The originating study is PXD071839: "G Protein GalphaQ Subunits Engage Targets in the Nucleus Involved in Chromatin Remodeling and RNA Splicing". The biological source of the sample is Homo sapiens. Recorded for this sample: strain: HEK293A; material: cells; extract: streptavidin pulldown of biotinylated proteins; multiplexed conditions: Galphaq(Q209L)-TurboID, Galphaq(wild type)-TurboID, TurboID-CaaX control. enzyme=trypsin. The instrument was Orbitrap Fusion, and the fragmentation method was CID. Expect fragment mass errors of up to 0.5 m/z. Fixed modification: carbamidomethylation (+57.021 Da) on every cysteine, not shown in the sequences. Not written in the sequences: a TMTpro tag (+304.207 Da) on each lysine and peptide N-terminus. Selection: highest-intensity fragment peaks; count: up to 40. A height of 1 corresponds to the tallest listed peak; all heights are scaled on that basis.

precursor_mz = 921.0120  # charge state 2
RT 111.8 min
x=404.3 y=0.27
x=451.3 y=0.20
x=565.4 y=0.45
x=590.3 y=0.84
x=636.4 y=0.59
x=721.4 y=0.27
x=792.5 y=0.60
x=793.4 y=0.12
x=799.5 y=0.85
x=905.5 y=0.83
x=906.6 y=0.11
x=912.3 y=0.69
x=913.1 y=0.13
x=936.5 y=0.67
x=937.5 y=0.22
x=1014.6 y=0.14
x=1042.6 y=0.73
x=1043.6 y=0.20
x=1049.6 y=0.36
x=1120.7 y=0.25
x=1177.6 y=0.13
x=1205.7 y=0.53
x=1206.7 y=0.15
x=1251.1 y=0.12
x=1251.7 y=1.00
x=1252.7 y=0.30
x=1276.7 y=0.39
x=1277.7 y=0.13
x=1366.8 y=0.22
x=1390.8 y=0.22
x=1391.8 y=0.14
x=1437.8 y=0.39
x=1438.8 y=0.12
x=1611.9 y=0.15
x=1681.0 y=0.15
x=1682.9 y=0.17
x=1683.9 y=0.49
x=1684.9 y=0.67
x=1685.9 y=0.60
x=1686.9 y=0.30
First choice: VADMALHYANK
Match confidence: 99%
Modifications: only the fixed ones
Molecular formula: C70[13C]14H135N17[15N]4O22S
Matched intensity: 81%
Bond coverage: 10 of 10
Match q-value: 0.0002
Species: Homo sapiens
Observed mass: 1840.009 Da
Peaks accounted for:
404.3,b1
451.3,y1
565.4,y2
590.3,b3
636.4,y3
721.4,b4
792.5,b5
793.4,b5 isotope
799.5,y4
905.5,b6
906.6,b6 isotope
912.3,precursor-H2O^2+
936.5,y5
937.5,y5 isotope
1014.6,a7
1042.6,b7
1043.6,b7 isotope
1049.6,y6
1120.7,y7
1177.6,a8
1205.7,b8
1206.7,b8 isotope
1251.7,y8
1252.7,y8 isotope
1276.7,b9
1277.7,b9 isotope
1366.8,y9
1390.8,b10
1391.8,b10 isotope
1437.8,y10
1438.8,y10 isotope